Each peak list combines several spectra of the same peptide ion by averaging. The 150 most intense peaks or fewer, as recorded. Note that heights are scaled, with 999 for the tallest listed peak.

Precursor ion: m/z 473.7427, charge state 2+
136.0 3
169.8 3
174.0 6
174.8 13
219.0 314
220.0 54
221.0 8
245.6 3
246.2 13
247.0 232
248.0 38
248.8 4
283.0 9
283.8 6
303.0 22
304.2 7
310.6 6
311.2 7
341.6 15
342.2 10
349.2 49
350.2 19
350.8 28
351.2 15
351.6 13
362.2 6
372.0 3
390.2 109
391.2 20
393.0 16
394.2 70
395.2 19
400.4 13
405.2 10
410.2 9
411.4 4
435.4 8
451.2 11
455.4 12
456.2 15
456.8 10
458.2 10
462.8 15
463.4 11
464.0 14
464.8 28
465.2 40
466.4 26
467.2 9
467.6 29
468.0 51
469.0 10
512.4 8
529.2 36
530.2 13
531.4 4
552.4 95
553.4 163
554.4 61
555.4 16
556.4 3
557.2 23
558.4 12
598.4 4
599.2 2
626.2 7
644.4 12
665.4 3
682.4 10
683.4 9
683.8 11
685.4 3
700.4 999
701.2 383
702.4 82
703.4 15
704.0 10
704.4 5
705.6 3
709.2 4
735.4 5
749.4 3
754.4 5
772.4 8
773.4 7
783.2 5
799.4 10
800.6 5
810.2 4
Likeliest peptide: FVFYSQR (99%)
Modified residues: none | Theoretical neutral mass: 945.4709 Da | Matched intensity: 60%
Assignments:
219.0 → a2
247.0 → b2
303.0 → y2
350.8 → y5^2+
390.2 → y3
391.2 → y3 iso1
394.2 → b3
395.2 → b3 iso1
464.8 → parent-H2O^2+
529.2 → a4
553.4 → y4
554.4 → y4 iso1
557.2 → b4
700.4 → y5

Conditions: The specimen is from Danio rerio. The experiment used CID for fragmentation. MS2 resolution: low (0.5 m/z tolerance).